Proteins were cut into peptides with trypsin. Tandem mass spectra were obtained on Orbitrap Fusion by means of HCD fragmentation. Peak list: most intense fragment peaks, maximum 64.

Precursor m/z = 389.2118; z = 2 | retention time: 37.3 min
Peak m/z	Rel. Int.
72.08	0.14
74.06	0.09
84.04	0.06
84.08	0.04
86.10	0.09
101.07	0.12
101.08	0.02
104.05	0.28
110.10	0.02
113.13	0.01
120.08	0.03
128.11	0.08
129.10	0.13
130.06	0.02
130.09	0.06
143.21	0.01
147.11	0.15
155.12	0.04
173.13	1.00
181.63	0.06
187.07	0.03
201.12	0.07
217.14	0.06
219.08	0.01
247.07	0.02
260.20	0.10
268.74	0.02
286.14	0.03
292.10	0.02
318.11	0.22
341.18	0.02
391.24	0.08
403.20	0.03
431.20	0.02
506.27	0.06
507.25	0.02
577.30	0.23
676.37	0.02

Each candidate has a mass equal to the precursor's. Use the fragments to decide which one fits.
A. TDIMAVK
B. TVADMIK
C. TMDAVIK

Candidate B: TVADMIK. Matched fragment ions of the b and y series: 2 for A, 7 for B and 3 for C.

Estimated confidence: very high, 99%
Identified fragments:
  72.08 imm V
  74.06 a_1
  84.08 imm K-NH3
  86.10 imm L/I
  104.05 imm M
  129.10 y_1-H2O
  130.09 y_1-NH3
  147.11 y_1
  173.13 a_2
  187.07 internal AD
  201.12 b_2
  219.08 internal DM-CO
  247.07 internal DM
  260.20 y_2
  286.14 internal VAD
  318.11 internal ADM
  391.24 y_3
  506.27 y_4
  577.30 y_5
  676.37 y_6